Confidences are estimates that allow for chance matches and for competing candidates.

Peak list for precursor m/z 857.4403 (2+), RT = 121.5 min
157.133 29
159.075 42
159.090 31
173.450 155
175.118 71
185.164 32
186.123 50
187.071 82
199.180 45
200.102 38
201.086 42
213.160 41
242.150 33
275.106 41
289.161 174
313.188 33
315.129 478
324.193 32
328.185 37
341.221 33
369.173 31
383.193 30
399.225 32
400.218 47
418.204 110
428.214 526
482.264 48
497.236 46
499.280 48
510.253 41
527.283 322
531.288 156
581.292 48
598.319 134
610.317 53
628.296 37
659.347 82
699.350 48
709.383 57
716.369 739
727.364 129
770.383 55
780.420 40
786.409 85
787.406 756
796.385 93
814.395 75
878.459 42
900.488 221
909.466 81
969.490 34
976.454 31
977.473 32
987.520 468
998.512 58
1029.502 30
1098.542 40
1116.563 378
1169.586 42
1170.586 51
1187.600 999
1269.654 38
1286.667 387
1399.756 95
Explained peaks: 175.118 -> y1; 289.161 -> y2; 418.204 -> y3; 531.288 -> y4; 659.347 -> y5; 716.369 -> y6; 787.406 -> y7; 900.488 -> y8; 987.520 -> y9; 1116.563 -> y10; 1187.600 -> y11; 1286.667 -> y12; 1399.756 -> y13; 187.071 -> b2; 315.129 -> b3; 428.214 -> b4; 527.283 -> b5; 598.319 -> b6; 727.364 -> b7; 814.395 -> b8; 998.512 -> b10; 770.383 -> y7-NH3; 1098.542 -> y10-H2O; 1169.586 -> y11-H2O; 510.253 -> b5-NH3; 581.292 -> b6-NH3; 796.385 -> b8-H2O; 909.466 -> b9-H2O; 159.075 -> a2; 400.218 -> a4; 185.164 -> int(LV-CO); 200.102 -> int(AQ); 201.086 -> int(AE); 213.160 -> int(LV); 242.150 -> int(QL); 313.188 -> int(AQL); 1170.586 -> y11-H2O 13C
Best hit: DAQLVAESIAGQLENR [almost certain]
Chemical formula: C71H120N22O27
Calculated monoisotopic mass: 1712.8693 Da
Bonds covered: 14 of 15
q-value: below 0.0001
Measured neutral mass: 1712.866 Da

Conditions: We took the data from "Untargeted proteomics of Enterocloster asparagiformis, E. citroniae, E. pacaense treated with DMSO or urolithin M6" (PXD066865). Sample conditions: material: cell lysate; treatment: vehicle (DMSO); time: 4 h. Digest: trypsin. Instrument = Orbitrap Fusion.